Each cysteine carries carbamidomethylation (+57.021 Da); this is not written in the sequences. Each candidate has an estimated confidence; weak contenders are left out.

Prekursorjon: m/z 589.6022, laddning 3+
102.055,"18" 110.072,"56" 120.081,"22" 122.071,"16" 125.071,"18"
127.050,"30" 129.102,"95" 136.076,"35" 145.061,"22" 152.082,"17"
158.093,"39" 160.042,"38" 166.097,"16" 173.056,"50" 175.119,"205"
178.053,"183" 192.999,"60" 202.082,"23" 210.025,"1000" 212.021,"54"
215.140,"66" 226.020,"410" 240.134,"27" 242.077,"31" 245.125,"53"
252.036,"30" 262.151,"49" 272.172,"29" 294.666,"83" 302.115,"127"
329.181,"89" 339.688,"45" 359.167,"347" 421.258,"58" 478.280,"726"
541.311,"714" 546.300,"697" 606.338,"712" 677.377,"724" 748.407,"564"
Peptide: GDSSGEKNEDAAQGFVR (prob. 90%)
Precursor mass error: -1.1 ppm
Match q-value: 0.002
From protein: SPX domain-containing protein (CHLRE_09g402775v5, A0A2K3DF66)
Residues: 186-202
Neutral mass: 1765.785 Da
Order not fixed by the main ion series: G1-D2, S3-D10, F15-V16
Matched peaks: immonium E (102.055), immonium F (120.081), a2 (145.061), y1-NH3 (158.093), b2 (173.056), y1 (175.119), b3-H2O (242.077), y3 (421.258), y4 (478.280), y5 (606.338), y6 (677.377), y7 (748.407)

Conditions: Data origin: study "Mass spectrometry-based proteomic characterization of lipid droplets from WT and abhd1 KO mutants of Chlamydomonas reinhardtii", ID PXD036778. The sample was taken from Chlamydomonas reinhardtii. Sample conditions: material: isolated lipid droplets; treatment: nitrogen starvation; genotype: wild type. The digestion used trypsin. Spectrometer: Q Exactive HF.